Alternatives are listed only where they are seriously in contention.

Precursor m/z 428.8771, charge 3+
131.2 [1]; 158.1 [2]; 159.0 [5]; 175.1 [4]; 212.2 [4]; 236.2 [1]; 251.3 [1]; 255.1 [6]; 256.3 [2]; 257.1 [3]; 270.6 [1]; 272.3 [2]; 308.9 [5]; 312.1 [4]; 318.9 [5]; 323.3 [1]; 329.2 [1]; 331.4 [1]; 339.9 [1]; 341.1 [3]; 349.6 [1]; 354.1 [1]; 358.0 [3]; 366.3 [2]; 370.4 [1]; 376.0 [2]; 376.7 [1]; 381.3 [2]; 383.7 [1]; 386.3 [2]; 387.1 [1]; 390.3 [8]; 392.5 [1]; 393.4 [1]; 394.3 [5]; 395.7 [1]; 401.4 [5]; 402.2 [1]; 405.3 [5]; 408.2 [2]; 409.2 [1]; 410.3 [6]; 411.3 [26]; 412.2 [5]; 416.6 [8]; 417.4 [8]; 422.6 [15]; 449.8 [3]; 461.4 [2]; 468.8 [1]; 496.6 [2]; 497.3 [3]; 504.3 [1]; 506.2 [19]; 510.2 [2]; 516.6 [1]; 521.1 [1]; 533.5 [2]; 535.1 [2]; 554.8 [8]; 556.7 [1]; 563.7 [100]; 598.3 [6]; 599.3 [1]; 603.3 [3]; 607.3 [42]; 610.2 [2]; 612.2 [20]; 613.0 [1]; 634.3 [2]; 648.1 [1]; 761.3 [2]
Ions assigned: 175.1 y1, 405.3 y3, 449.8 y7^2, 563.7 y9^2, 607.3 y10^2, 159.0 b2, 158.1 y1-NH3, 506.2 y8^2 or b5-H2O
Interpretation: ASDIHLDQTER
Assignment confidence: confident
Elemental formula: C52H85N17O21; Monoisotopic mass: 1283.6106 Da; Precursor mass error: -0.9 ppm; Matched intensity: 45%; Source protein: Type IV pilus assembly protein PilB (C8U37_102104, A0A2T5IQA5); Residues: 175-185; Precursor neutral mass: 1283.609 Da; Order not shown by the fragments: D3-I4, H5-Q8, T9-E10

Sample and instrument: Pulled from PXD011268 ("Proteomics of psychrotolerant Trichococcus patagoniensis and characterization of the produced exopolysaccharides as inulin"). The biological material was derived from Trichococcus patagoniensis. Enzyme used for proteolysis: trypsin. Note that the data were acquired on LTQ Orbitrap with CID fragmentation. Expect fragment mass errors of up to 0.5 m/z.